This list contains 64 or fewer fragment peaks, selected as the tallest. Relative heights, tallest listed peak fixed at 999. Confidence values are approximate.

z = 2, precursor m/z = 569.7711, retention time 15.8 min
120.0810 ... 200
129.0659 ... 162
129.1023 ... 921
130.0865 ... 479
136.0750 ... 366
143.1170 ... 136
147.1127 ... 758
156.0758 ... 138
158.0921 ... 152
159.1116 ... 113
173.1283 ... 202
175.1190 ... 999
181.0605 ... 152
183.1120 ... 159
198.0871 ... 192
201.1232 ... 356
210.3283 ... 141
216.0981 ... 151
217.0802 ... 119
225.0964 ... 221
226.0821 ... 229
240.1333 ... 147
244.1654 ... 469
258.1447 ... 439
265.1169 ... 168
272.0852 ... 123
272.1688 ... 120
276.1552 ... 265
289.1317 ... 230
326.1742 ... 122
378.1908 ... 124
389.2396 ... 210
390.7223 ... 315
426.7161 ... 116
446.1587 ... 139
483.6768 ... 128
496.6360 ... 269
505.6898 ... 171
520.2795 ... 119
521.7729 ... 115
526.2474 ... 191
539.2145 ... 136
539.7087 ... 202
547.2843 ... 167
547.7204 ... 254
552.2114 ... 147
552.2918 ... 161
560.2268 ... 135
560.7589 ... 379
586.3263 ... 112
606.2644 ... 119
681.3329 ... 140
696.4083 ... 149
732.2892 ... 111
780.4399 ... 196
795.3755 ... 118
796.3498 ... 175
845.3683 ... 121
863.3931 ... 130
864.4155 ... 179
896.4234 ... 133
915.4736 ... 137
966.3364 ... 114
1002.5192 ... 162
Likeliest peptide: QNTNEYLEK
Conf.: strong
Molecular formula: C48H75N13O19
Calculated monoisotopic mass: 1137.5302 Da
Error: -2.3 ppm
Matched intensity: 37%
Bonds covered: 7 of 8
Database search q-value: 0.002
Protein match: Histone deacetylase 1 (HDAC1, Q13547)
Location: 353-361
Protein's organism: Homo sapiens
Order not shown by the fragments: Q1-N2
Annotated peaks: 147.1127 y1; 276.1552 y2; 389.2396 y3; 552.2918 y4; 681.3329 y5; 795.3755 y6; 896.4234 y7; 863.3931 b7; 129.1023 y1-18; 130.0865 y1-17; 258.1447 y2-18; 225.0964 b2-18; 226.0821 b2-17; 732.2892 b6-18; 845.3683 b7-18; 560.7589 parent-18^2+; 136.0750 imm. Y

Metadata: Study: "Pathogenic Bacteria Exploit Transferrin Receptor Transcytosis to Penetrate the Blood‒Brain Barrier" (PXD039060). Organism(s): Homo sapiens. Sample details: strain: HBMEC (human brain microvascular endothelial cells). Enzyme: trypsin. Setup: Q Exactive HF, HCD.